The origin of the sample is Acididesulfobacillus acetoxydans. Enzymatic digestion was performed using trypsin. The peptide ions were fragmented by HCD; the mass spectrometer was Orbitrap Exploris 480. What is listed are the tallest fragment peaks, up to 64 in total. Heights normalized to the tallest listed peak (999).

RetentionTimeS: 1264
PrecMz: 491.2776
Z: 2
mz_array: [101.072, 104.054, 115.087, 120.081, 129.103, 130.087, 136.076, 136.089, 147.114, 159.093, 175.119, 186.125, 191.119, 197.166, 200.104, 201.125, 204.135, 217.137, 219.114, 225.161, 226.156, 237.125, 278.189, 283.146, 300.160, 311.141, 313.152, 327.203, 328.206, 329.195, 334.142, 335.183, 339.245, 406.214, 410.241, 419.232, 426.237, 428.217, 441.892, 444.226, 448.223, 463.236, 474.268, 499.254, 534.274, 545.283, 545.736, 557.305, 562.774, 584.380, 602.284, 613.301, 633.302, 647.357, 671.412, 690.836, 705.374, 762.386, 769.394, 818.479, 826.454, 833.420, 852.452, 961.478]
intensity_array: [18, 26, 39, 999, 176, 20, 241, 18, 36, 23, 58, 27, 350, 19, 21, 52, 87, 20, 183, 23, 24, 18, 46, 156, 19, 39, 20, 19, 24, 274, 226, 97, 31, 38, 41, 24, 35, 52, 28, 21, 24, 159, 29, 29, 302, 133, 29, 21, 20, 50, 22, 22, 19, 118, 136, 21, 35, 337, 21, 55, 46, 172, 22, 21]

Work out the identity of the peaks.
y1 +K 147.114; y5 584.380; y6 +S 671.412; y7 +F 818.479; b2 +YF 311.141; y1-H2O 129.103; y1-NH3 130.087; y6-H2O++ 327.203; a2 283.146; internal SPQ 313.152; internal SPQL 426.237; immonium Q 101.072; immonium F 120.081; immonium Y 136.076

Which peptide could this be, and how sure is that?
YFSPQLVK (confidence 98%)
Likely co-fragmented peptide: FADIAGAMGK (2+, m/z 490.75): y2 204.135; b2 219.114; b3 334.142; y4 406.214; y5 463.236; y6 534.274; y7 647.357; y8 762.386; y9 833.420